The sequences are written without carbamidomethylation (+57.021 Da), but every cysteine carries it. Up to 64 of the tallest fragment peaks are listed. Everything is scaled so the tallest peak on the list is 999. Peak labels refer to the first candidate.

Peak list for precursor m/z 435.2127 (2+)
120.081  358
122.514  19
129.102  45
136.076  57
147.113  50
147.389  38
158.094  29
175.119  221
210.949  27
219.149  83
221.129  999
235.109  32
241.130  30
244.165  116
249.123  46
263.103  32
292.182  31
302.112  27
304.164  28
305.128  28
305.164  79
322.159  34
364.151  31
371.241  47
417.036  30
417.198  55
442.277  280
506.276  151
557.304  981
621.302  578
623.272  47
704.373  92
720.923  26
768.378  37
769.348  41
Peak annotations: {"175.119": "y1", "322.159": "y2", "506.276": "y4", "621.302": "y5", "768.378": "y6", "249.123": "b2", "364.151": "b3", "158.094": "y1-NH3", "305.128": "y2-NH3", "371.241": "y3-CH4SO", "442.277": "y4-CH4SO", "557.304": "y5-CH4SO", "704.373": "y6-CH4SO", "221.129": "a2", "235.109": "internal FD-CO", "263.103": "internal FD", "120.081": "F immonium"}
Hits:
1. TFDALM[Oxidation]R [98%]
Mods: oxidation on M6
Formula: C37H60N10O12S
Calculated monoisotopic mass: 868.4113 Da
Precursor mass error: -0.5 ppm
Cleavages seen: 5 of 6
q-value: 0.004
Precursor neutral mass: 868.411 Da

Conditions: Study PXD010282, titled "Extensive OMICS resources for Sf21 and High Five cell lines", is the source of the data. Organisms in this study: Spodoptera frugiperda and Trichoplusia ni. Proteogenomic resource study building genome assemblies and gene predictions for the insect cell lines Sf21 (Spodoptera frugiperda) and High Five (Trichoplusia ni). Deep proteomes of each cell line were acquired to validate predicted genes; there is no experimental treatment. Sample conditions: strain: High Five; material: cells; extract: tryptic peptides, high pH reversed-phase prefractionated; method: MaxQuant Andromeda peak list, HCD FTMS. The proteins were cleaved with trypsin. The peak lists were processed by MaxQuant, which moves fragments of known charge to their 1+ m/z.